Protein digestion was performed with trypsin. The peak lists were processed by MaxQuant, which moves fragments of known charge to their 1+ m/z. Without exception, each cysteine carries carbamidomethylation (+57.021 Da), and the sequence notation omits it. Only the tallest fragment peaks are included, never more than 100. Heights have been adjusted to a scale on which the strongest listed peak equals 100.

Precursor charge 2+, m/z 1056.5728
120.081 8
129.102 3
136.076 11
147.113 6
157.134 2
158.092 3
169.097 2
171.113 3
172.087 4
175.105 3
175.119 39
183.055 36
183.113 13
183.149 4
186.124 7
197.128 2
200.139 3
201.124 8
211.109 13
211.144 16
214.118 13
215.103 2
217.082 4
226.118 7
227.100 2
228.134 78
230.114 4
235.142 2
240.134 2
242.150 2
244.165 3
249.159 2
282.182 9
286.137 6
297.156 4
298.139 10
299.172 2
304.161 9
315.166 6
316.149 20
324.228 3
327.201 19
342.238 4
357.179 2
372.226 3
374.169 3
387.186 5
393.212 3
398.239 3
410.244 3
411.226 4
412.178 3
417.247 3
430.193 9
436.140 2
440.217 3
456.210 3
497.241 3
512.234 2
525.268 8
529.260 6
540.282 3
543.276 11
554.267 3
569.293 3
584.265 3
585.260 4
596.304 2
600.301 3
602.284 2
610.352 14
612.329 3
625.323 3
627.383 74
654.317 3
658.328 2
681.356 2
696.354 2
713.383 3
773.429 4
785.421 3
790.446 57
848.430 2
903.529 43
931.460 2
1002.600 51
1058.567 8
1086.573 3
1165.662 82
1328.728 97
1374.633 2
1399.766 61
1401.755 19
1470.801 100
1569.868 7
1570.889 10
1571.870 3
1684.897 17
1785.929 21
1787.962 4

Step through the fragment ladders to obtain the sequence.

The precursor has m/z 1056.5728 and charge 2+, which gives a neutral mass of 2111.131 Da.

y fragments, read from the C-terminus, starting with one water and one proton (19.018):
y1 175.119: +156.101 = R
y2 304.161: +129.042 = E
y3 417.247: +113.086 = L/I
y5 627.383: +210.136 = a gap that fits L/I + P (order open)
y6 790.446: +163.063 = Y
y7 903.529: +113.083 = L/I
y8 1002.600: +99.071 = V
y9 1165.662: +163.062 = Y
y10 1328.728: +163.066 = Y
y11 1399.766: +71.038 = A
y12 1470.801: +71.035 = A
y13 1569.868: +99.067 = V
y14 1684.897: +115.029 = D
y15 1785.929: +101.032 = T
From the final y ion to the full peptide (MH+): 326.21 = residues not identified by this step

b ladder as read from the N-terminus, with a proton (1.007) as the base:
b2 228.134: +227.127 = a gap that fits A + R, or L/I + N, or Q + V (order open)
b3 327.201: +99.067 = V
b5 543.276: +216.075 = a gap that fits D + T, or E + S (order open)
b7 713.383: +170.107 = a gap that fits A + V, or G + L/I (order open)

Together the steps give [227.127 Da]VTDVAAYYVLY[210.136 Da]LER, with each open stretch written as its mass. L stands for leucine or isoleucine, which have the same mass.

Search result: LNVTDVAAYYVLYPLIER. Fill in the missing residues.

LN accounts for the 227.127 gap (calc. 227.127).
PL accounts for the 210.136 gap (calc. 210.137).
Total: 2111.130 Da calculated, 2111.131 Da from the precursor.

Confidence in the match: very high
Fragment annotation: 175.119: y1 +R | 304.161: y2 +E | 417.247: y3 +I | 627.383: y5 +PL | 790.446: y6 +Y | 903.529: y7 +L | 1002.600: y8 +V | 1165.662: y9 +Y | 1328.728: y10 +Y | 1399.766: y11 +A | 1470.801: y12 +A | 1569.868: y13 +V | 1684.897: y14 +D | 1785.929: y15 +T | 228.134: b2 +LN | 327.201: b3 +V | 543.276: b5 +TD | 713.383: b7 +VA | 158.092: y1-NH3 | 610.352: y5-NH3 | 211.109: b2-NH3 | 410.244: b4-H2O | 411.226: b4-NH3 | 525.268: b5-H2O | 625.323: b6-NH3 | 696.354: b7-NH3 | 200.139: a2 | 171.113: int(VA) | 183.113: int(VT-H2O) | 183.149: int(PL-CO) | 186.124: int(NV-CO) | 201.124: int(VT) | 211.144: int(PL) | 214.118: int(NV) | 215.103: int(DV) | 217.082: int(TD) | 242.150: int(VAA) | 286.137: int(DVA) | 297.156: int(NVT-H2O) | 298.139: int(VTD-H2O) | 315.166: int(NVT) | 316.149: int(VTD) | 324.228: int(PLI) | 357.179: int(DVAA) | 387.186: int(TDVA) | 430.193: int(NVTD) | 497.241: int(AYYV) | 136.076: Imm-Y | 1570.889: y13 isotope | 1571.870: y13 2nd isotope